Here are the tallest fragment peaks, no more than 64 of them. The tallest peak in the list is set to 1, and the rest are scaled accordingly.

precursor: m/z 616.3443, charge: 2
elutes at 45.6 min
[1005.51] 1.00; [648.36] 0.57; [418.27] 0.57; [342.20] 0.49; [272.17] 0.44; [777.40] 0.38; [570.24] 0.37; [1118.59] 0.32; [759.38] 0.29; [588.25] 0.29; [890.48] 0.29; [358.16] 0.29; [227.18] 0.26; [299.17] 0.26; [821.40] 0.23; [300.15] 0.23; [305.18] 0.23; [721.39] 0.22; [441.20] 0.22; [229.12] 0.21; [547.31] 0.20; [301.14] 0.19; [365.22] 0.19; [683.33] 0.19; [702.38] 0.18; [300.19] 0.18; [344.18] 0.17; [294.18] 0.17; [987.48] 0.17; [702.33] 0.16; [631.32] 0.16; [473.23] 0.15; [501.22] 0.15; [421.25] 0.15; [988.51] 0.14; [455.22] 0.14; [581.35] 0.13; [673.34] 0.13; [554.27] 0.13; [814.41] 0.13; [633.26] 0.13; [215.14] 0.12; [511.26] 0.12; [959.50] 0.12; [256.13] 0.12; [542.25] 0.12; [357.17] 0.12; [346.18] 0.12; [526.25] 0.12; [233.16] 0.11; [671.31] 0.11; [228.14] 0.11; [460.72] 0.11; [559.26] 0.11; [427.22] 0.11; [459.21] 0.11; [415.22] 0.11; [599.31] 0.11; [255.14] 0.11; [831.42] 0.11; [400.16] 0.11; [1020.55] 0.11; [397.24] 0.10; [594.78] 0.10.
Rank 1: IIDLETEIASK
Confidence in the match: 99%
Other possibilities: n/a
Elemental formula: C54H94N12O20 | Calculated mass: 1230.6707 Da | Error: +2.7 ppm | Explained intensity: 43% | Bonds covered: 8 of 10 | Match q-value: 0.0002 | Precursor neutral mass: 1230.674 Da
Peak identities: 227.18 [b2] | 305.18 [y3] | 342.20 [b3] | 344.18 [LET internal] | 358.16 [DLE internal] | 415.22 [TEIA internal] | 418.27 [y4] | 459.21 [DLET internal] | 547.31 [y5] | 631.32 [y6-NH3] | 648.36 [y6] | 759.38 [y7-H2O] | 777.40 [y7] | 814.41 [b7] | 890.48 [y8] | 1005.51 [y9] | 1118.59 [y10]

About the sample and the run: The analysed material came from Arabidopsis thaliana. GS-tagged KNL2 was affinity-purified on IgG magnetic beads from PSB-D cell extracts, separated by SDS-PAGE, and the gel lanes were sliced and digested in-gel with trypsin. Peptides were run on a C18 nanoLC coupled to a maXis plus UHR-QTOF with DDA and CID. Experimental condition: extract: IgG bead affinity purification, in-gel tryptic digest. Proteolysis was carried out with trypsin. What were the spectra measured on? maXis.